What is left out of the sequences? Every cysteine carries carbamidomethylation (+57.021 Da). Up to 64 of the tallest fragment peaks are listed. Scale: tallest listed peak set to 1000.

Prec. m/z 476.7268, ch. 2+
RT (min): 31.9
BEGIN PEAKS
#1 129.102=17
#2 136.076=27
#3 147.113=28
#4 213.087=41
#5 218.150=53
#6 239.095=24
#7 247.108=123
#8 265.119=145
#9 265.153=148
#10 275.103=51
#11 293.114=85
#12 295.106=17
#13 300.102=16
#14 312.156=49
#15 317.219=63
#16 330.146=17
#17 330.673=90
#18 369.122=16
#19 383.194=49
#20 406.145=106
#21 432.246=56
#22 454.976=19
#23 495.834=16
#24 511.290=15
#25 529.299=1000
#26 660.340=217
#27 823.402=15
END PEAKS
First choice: EYMPDVAK
Conf.: very strong, 99%
Modifications: none
Cleavages seen: 7 of 7
From protein: Density-regulated protein (DENR, O43583)
Protein's organism: Homo sapiens
Measured neutral mass: 951.439 Da
Stretches of unproven order: none
Peak annotations:
129.10 y1-H2O
136.08 Y immonium
147.11 y1
213.09 int. PD
218.15 y2
265.12 a2
265.15 y5^2+
275.10 b2-H2O
293.11 b2
312.16 int. PDV
317.22 y3
330.67 y6^2+
383.19 int. PDVA
406.15 b3-H2O
432.25 y4
511.29 y5-H2O
529.30 y5
660.34 y6
823.40 y7

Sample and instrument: The sample was obtained from Homo sapiens. Fragmentation by HCD.